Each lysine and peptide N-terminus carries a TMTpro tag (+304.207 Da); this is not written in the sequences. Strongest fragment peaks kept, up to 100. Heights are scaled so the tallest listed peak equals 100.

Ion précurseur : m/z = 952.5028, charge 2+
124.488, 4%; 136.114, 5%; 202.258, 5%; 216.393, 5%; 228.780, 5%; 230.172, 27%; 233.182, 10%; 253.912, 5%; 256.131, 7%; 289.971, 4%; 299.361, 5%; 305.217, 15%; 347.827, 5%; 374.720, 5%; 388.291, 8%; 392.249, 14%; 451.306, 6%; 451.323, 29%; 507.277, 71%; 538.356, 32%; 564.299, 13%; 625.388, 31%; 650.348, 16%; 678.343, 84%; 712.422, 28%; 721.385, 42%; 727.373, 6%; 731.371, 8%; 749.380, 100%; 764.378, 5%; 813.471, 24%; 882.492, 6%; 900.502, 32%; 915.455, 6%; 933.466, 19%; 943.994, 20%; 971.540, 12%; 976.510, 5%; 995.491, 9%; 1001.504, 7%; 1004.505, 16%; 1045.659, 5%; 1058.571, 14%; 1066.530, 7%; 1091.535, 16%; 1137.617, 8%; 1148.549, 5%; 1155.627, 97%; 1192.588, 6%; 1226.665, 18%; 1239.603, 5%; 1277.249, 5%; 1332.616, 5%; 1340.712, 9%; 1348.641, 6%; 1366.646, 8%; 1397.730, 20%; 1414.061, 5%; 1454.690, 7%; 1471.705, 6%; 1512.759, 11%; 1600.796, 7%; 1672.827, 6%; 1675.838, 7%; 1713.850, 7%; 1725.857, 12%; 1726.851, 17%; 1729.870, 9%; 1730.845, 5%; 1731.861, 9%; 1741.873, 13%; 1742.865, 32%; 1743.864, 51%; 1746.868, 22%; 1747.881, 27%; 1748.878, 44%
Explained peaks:
451.323  y1
538.356  y2
625.388  y3
712.422  y4
813.471  y5
900.502  y6
971.540  y7
1058.571  y8
1155.627  y9
1226.665  y10
1340.712  y11
1397.730  y12
1512.759  y13
392.249  b1
507.277  b2
564.299  b3
678.343  b4
749.380  b5
933.466  b7
1004.505  b8
1091.535  b9
1192.588  b10
1366.646  b12
882.492  y6-H2O
1137.617  y9-H2O
731.371  b5-H2O
915.455  b7-H2O
1348.641  b12-H2O
650.348  a4
721.385  a5
976.510  a8
943.994  parent-NH3^2
256.131  int APS
305.217  tag ion
Best hit: SDGNAPSASTSSSK [99%]
Chemical formula: C65[13C]14H132N18[15N]4O31 | Monoisotopic mass: 1902.9780 Da | Backbone bonds with an ion: 13 of 13 | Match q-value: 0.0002 | Precursor neutral mass: 1902.991 Da | Order not fixed by the main ion series: none

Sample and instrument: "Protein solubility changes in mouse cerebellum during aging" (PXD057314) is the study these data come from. organism=Mus musculus. The sample: run type: fraction series; material: cerebellum; fraction: 54. The digest was prepared with trypsin. Fragment spectra were generated by HCD and measured on Orbitrap Exploris 480.